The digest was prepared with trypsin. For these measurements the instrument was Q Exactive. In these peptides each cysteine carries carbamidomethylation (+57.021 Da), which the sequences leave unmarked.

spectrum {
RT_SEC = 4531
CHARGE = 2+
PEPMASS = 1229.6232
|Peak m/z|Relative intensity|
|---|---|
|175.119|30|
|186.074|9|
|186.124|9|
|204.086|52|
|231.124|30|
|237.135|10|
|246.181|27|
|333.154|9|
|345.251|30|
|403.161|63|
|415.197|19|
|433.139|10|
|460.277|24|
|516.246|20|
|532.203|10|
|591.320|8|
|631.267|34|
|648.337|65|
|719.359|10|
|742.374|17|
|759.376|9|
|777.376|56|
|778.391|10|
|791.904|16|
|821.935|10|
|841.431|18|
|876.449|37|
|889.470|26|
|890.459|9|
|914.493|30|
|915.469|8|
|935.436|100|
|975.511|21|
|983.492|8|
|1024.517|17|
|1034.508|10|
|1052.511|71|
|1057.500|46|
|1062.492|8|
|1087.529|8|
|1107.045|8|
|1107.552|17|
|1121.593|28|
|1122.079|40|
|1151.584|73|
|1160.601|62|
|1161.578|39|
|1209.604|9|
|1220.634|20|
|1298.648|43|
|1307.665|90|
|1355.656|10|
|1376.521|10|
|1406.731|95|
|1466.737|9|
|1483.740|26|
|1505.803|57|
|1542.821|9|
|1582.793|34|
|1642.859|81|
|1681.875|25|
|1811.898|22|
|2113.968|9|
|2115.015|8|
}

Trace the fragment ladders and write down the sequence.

At charge 2+, a precursor m/z of 1229.6232 gives a neutral mass of 2457.232 Da.

Here is the y series, read from the C-terminus and starting from water plus a proton (19.018):
y2 246.181: +227.163 = tentatively K + V, order unknown
y3 345.251: +99.070 = V
y4 460.277: +115.026 = D
y5 591.320: +131.043 = M
y6 648.337: +57.017 = G
y7 777.376: +129.039 = E
y8 876.449: +99.073 = V
y9 975.511: +99.062 = V
y11 1160.601: +185.090 = tentatively A + N, or G + Q, order unknown
y12 1307.665: +147.064 = F
y13 1406.731: +99.066 = V
y14 1505.803: +99.072 = V
y15 1642.859: +137.056 = H
Interval from the last y ion to the full peptide (MH+): 815.38 = an unassigned stretch

b ions: N-terminus first, starting mass one proton (1.007):
b? 403.161: +402.154 = an unassigned stretch
b? 516.246: +113.085 = L/I
b? 631.267: +115.021 = D
b? 1052.511: +421.244 = an unassigned stretch
b? 1151.584: +99.073 = V
b? 1298.648: +147.064 = F
b? 1355.656: +57.008 = G
b? 1582.793: +227.137 = tentatively A + R, or L/I + N, or Q + V, order unknown
b? 1681.875: +99.082 = V

Between the cleavages of b 631.267 and y 1642.859, by the precursor mass: 185.12 = tentatively G + K, order unknown
Between the cleavages of b 1355.656 and y 975.511, by the precursor mass: 128.08 = Q

So far the sequence reads (402.154 Da)LD(185.12 Da)HVVFGQVVEGMDV(227.163 Da), with masses in place of the unread parts. Mass does not tell L from I, so L stands for either.

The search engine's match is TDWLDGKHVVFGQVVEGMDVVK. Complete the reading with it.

The gap of 402.154 is TDW, calculated 402.154.
The gap of 185.12 is GK, calculated 185.116.
The gap of 227.163 is VK, calculated 227.163.
Whole peptide: calculated 2457.236 Da, measured 2457.232.

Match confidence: 99%
Explained peaks:
186.124 → int(GK)
237.135 → int(HV)
246.181 → y2
333.154 → int(FGQ)
345.251 → y3
403.161 → b3
415.197 → int(DWL)
433.139 → int(EGMD)
460.277 → y4
516.246 → b4
591.320 → y5
631.267 → b5
648.337 → y6
742.374 → b13(2+)
759.376 → y7-18
777.376 → y7
791.904 → b14(2+)
821.935 → y15(2+)
841.431 → b15(2+)
876.449 → y8
914.493 → y17(2+)
935.436 → b8-18
975.511 → y9
1024.517 → a9
1034.508 → b9-18
1052.511 → b9
1057.500 → b19(2+)
1107.045 → b20(2+)
1107.552 → b20(2+) M+1
1121.593 → y20(2+)
1151.584 → b10
1160.601 → y11
1220.634 → precursor-18(2+)
1298.648 → b11
1307.665 → y12
1355.656 → b12
1406.731 → y13
1483.740 → b13
1505.803 → y14
1582.793 → b14
1642.859 → y15
1681.875 → b15
2113.968 → b19